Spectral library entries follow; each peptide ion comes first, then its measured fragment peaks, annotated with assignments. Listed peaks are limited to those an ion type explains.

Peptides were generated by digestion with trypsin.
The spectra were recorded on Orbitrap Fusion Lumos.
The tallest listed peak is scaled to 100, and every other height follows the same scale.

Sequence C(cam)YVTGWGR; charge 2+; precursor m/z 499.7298
[
112.0869 (3) (immonium R-NH3)
133.0431 (15) (a1)
136.0758 (16) (immonium Y)
158.0925 (4) (y1-NH3)
159.0765 (4) (int(TG))
159.0919 (8) (immonium W)
173.1286 (38) (int(VT-CO))
175.1192 (18) (y1)
183.1130 (9) (int(VT-H2O))
201.1237 (34) (int(VT))
215.1148 (3) (y2-NH3)
232.1408 (7) (y2)
296.1071 (100) (a2)
306.0927 (3) (b2-H2O)
324.1022 (29) (b2)
338.1846 (3) (y6++)
395.1749 (3) (a3)
401.1965 (3) (y3-NH3)
418.2199 (4) (y3)
423.1711 (10) (b3)
458.2174 (2) (y4-NH3)
475.2421 (25) (y4)
490.7269 (3) (prec-H2O++)
558.2804 (4) (y5-H2O)
559.2607 (4) (y5-NH3)
576.2905 (78) (y5)
657.3464 (5) (y6-H2O)
658.3354 (3) (y6-NH3)
675.3577 (95) (y6)
838.4208 (17) (y7)
]
Confidence: 99%

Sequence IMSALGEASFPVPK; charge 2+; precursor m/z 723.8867
[
129.1020 (100) (y1-H2O)
130.0861 (25) (y1-NH3)
147.1126 (57) (y1)
217.1367 (64) (a2)
226.1545 (11) (y2-H2O)
242.1501 (25) (int(ALG))
244.1658 (82) (y2)
245.1314 (18) (b2)
272.1625 (14) (int(SAL))
294.1827 (18) (int(PVP))
332.1630 (14) (b3)
385.1890 (15) (b4-H2O)
403.2015 (14) (b4)
440.2864 (40) (y4)
457.2421 (12) (y9-H2O++)
674.3815 (12) (y6)
874.4744 (11) (y8)
931.4871 (68) (y9)
1044.5686 (25) (y10)
1115.6102 (17) (y11)
1202.6388 (48) (y12)
]
Confidence: 99%

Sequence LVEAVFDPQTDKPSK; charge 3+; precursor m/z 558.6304
[
143.1179 (6) (int(AV-CO))
147.1128 (6) (y1)
171.1127 (6) (int(AV))
173.0920 (6) (int(EA-CO))
183.0765 (5) (int(EA-H2O))
185.1648 (100) (a2)
198.1242 (2) (int(PQ-CO))
201.0871 (21) (int(EA))
201.1233 (5) (int(VE-CO))
213.1598 (59) (b2)
219.1497 (5) (int(VF-CO))
226.1189 (9) (int(PQ))
229.1184 (7) (int(VE))
234.1451 (2) (y2)
235.1078 (2) (int(FD-CO))
247.1443 (3) (int(VF))
263.1030 (6) (int(FD))
282.1453 (6) (int(VEA-H2O))
300.1559 (21) (int(VEA))
313.1870 (2) (y3-H2O)
327.1666 (3) (int(PQT))
331.1979 (14) (y3)
342.2031 (4) (b3)
345.1769 (2) (int(TDK))
362.1716 (9) (int(VFD))
399.2234 (3) (int(VEAV))
413.2396 (5) (b4)
441.2818 (2) (y4-H2O)
441.7379 (7) (y8-H2O++)
442.1928 (7) (int(DPQT))
447.2244 (1) (int(EAVF))
450.7431 (46) (y8++)
459.2926 (12) (y4)
508.2572 (7) (y9++)
570.2889 (13) (int(PQTDK))
574.3203 (4) (y5)
581.7908 (9) (y10++)
631.3256 (6) (y11++)
657.3532 (2) (y6-H2O)
666.8423 (6) (y12++)
675.3668 (14) (y6)
722.3586 (4) (y13-H2O++)
731.3646 (6) (y13++)
772.3828 (9) (y14-NH3++)
780.8962 (2) (y14++)
786.4023 (3) (y7-NH3)
803.4214 (4) (y7)
882.4669 (6) (y8-H2O)
883.4544 (3) (y8-NH3)
900.4768 (75) (y8)
997.4929 (3) (y9-H2O)
1015.5037 (22) (y9)
1144.5559 (2) (y10-H2O)
1145.5453 (1) (y10-NH3)
1162.5714 (26) (y10)
1261.6400 (4) (y11)
1332.6741 (2) (y12)
]
Confidence: 99%

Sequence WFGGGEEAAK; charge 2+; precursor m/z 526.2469
[
102.0548 (6) (immonium E)
120.0807 (36) (immonium F)
129.1022 (33) (y1-H2O)
130.0863 (12) (y1-NH3)
147.1128 (21) (y1)
159.0917 (59) (immonium W)
200.1403 (3) (y2-H2O)
201.1237 (5) (y2-NH3)
218.1499 (12) (y2)
289.1877 (11) (y3)
301.1157 (4) (int(GGGE))
306.1606 (36) (a2)
316.1144 (4) (int(GEE))
334.1552 (5) (b2)
418.2294 (9) (y4)
517.7338 (11) (prec-NH3++)
604.2902 (8) (y6)
661.3159 (23) (y7)
718.3353 (100) (y8)
847.4009 (3) (y9-H2O)
865.4083 (67) (y9)
]
Confidence: 99%

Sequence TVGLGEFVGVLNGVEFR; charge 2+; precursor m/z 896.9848
[
157.0960 (4) (int(VG))
159.0767 (5) (int(GE-CO))
171.1123 (8) (int(GL))
173.1281 (38) (a2)
175.1185 (27) (y1)
183.1128 (6) (b2-H2O)
185.1647 (6) (int(VL-CO))
187.0704 (10) (int(GE))
201.1229 (34) (b2)
213.1579 (4) (int(VL))
228.1337 (10) (int(LN))
229.1182 (8) (int(VE))
240.1342 (6) (b3-H2O)
249.1248 (5) (int(EF-CO))
258.1445 (37) (b3)
277.1182 (8) (int(EF))
300.1573 (4) (int(LGE))
304.1671 (4) (int(FVG))
322.1877 (19) (y2)
327.2014 (4) (int(VLN))
334.1401 (9) (int(GEF))
357.1772 (5) (int(GLGE))
451.2292 (4) (y3)
539.2812 (8) (b6-H2O)
721.3584 (14) (y6)
817.4177 (4) (y7-NH3)
834.4464 (28) (y7)
933.5098 (11) (y8)
973.5110 (6) (y9-NH3)
990.5366 (100) (y9)
1089.6027 (46) (y10)
1236.6722 (37) (y11)
1365.7151 (13) (y12)
1422.7349 (44) (y13)
1592.8411 (13) (y15)
]
Confidence: 99%